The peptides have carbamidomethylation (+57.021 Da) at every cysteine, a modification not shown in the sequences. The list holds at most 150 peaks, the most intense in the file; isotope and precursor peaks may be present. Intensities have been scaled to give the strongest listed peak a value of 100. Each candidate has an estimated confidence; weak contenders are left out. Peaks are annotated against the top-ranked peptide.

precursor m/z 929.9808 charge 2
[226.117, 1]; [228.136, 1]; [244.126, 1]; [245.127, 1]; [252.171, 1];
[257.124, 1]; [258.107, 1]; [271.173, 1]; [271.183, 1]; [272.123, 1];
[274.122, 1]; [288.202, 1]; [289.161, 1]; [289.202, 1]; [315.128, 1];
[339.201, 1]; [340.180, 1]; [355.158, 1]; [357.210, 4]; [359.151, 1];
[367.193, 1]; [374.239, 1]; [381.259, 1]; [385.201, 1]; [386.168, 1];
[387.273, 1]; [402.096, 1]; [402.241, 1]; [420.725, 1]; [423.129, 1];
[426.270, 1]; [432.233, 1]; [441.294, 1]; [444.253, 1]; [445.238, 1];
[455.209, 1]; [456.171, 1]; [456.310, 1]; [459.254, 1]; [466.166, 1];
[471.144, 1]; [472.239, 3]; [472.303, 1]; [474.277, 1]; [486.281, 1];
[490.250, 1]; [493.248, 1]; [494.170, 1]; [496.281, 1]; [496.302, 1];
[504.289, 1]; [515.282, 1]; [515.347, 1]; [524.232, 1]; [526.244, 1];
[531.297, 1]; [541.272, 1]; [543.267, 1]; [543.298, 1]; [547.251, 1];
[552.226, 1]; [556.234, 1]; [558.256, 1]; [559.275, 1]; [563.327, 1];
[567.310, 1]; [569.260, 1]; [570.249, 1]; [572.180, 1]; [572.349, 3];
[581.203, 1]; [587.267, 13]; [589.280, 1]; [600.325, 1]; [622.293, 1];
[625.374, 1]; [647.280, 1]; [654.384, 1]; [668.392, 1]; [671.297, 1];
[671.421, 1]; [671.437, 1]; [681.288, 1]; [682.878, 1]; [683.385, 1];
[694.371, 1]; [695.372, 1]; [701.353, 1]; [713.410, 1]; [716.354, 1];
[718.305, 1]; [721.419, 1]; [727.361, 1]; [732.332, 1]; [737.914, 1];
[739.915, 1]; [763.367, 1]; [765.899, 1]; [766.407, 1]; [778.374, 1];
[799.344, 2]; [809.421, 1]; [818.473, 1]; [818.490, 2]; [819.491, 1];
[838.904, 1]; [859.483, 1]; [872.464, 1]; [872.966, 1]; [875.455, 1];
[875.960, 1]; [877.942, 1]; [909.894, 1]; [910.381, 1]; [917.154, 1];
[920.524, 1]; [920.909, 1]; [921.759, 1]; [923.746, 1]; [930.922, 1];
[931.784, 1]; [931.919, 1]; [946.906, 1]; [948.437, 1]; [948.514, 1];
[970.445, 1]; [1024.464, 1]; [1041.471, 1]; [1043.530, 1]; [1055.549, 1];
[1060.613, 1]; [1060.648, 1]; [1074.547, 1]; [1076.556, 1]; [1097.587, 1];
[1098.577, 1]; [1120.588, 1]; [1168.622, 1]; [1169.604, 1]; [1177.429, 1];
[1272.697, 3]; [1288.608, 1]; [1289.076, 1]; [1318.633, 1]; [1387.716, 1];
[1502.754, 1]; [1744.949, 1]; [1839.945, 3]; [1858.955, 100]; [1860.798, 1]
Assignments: 1858.955 = parent | 587.267 = b5 | 357.210 = b3 | 472.239 = b4 | 1272.697 = y11 | 572.349 = y5 | 818.490 = y7 | 799.344 = b7 | 1060.613 = y9 | 819.491 = y7 13C | 339.201 = b3-H2O | 671.421 = y6 | 1041.471 = b9 | 387.273 = y3 | 872.464 = y15²⁺ | 1502.754 = y13 | 1387.716 = y12 | 244.126 = b2 | 872.966 = y15²⁺ 13C | 569.260 = b5-H2O | 455.209 = b4-NH3 | 654.384 = y6-NH3 | 288.202 = y2 | 694.371 = y12²⁺ | 559.275 = a5 | 570.249 = b5-NH3 | 910.381 = b8-H2O | 701.353 = internal-PDEIFV | 271.173 = y2-NH3 | 226.117 = b2-H2O
Sequence: DKIDDPDEIFVGQVIR - highly likely
Chemical formula: C82H131N21O28 | Share of listed intensity explained: 83% | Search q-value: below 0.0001 | Neutral mass: 1857.947 Da

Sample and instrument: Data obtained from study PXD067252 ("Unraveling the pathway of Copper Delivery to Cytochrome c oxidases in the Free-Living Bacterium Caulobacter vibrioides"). The sample comes from Caulobacter vibrioides NA1000. Recorded for this sample: strain: NA1000; material: whole cells. Digested with trypsin. The experiment used timsTOF Pro as its mass spectrometer.